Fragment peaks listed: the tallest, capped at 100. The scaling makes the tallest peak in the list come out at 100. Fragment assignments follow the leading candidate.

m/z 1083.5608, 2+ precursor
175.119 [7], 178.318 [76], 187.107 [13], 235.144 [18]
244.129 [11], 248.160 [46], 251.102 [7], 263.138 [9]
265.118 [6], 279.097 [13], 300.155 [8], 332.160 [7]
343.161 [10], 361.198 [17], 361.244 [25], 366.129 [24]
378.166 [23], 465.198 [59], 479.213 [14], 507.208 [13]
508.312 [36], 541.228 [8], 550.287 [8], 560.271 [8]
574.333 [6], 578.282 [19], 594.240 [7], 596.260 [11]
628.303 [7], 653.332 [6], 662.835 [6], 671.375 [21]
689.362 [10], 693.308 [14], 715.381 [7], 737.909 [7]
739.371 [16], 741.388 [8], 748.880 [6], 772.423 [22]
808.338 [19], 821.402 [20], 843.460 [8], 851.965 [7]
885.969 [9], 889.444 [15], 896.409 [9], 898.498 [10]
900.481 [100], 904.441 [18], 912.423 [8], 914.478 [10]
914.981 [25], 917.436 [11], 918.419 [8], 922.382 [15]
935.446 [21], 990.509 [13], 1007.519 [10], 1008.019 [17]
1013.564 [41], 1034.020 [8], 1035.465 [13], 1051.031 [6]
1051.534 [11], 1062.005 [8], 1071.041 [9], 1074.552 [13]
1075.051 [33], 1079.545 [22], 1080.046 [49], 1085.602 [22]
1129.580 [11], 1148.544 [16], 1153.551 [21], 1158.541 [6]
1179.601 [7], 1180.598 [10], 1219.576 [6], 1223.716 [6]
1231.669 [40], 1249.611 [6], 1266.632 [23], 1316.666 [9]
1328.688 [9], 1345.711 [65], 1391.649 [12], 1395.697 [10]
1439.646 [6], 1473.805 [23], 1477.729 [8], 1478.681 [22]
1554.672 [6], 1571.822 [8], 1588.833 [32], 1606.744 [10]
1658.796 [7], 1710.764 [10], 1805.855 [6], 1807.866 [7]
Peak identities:
248.16  y2 +TK
361.24  y3 +L
508.31  y4 +F
671.38  y5 +Y
772.42  y6 +T
843.46  y7 +A
900.48  y8 +G
1013.56  y9 +I
1231.67  y11 +FA
1345.71  y12 +N
1473.81  y13 +K
1588.83  y14 +D
990.51  y17^2 +YDI
1034.02  y18^2 +S
187.11  b2 +VS
465.20  b4 +YD
578.28  b5 +I
693.31  b6 +D
821.40  b7 +K
935.45  b8 +N
1153.55  b10 +FA
1266.63  b11 +I
1658.80  b15
1805.86  b16 +F
1328.69  y12-NH3
332.16  b3-H2O
560.27  b5-H2O
917.44  b8-H2O
918.42  b8-NH3
1249.61  b11-NH3
653.33  b12-H2O^2
1477.73  b14-H2O
739.37  b14-H2O^2
550.29  a5
1074.55  prec-H2O^2
1075.05  prec-NH3^2
244.13  internal DK
251.10  internal SY
265.12  internal TY
279.10  internal YD
366.13  internal SYD
479.21  internal SYDI
507.21  internal YDID
Candidate peptides:
* VSYDIDKNFAIGATYFLTK | 0.50
* VSYDIDKNFALGATYFLTK | 0.50
Neutral mass: 2165.107 Da

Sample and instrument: Experimental condition: organism: Homo sapiens; method: Orbitrap Fusion Lumos, trypsin digest, EThcD. enzyme=trypsin. Fragmentation: HCD.